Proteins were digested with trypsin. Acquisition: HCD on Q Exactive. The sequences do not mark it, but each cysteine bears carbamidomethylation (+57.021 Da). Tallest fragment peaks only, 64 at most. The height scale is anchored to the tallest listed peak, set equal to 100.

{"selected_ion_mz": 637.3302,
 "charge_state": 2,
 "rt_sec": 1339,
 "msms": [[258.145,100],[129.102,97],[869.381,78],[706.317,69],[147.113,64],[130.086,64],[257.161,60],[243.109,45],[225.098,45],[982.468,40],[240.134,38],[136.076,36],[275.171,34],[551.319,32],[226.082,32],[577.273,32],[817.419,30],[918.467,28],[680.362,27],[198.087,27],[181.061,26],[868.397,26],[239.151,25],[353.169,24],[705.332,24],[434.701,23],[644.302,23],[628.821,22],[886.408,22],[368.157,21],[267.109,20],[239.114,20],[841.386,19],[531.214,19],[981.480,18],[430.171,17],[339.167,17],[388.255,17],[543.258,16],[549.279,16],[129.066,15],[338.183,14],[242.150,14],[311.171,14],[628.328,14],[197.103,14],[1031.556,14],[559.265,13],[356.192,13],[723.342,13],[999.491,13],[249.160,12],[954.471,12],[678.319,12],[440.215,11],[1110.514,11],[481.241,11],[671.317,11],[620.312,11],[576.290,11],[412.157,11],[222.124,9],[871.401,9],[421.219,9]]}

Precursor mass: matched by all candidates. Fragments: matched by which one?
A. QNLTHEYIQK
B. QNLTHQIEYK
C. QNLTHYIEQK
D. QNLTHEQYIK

Candidate A, QNLTHEYIQK.

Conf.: 99%
Annotated peaks:
mz,ion
258.145,y2-17
129.102,y1-18
869.381,b7-17
706.317,b6-17
147.113,y1
130.086,y1-17
257.161,y2-18
243.109,b2
225.098,b2-18
982.468,b8-17
136.076,Imm-Y
275.171,y2
551.319,y4
226.082,b2-17
577.273,b5-17
817.419,y6
918.467,y7
680.362,y5
868.397,b7-18
353.169,b6-18^2
705.332,b6-18
434.701,b7-18^2
628.821,prec-17^2
886.408,b7
368.157,internal THE
267.109,internal HE
239.114,internal TH
981.480,b8-18
430.171,internal HEY
339.167,b3-17
388.255,y3
543.258,internal HEYI
338.183,b3-18
242.150,internal IQ
628.328,prec-18^2
1031.556,y8
356.192,b3
723.342,b6
999.491,b8
440.215,b4-17
1110.514,b9-17
481.241,internal LTHE
576.290,b5-18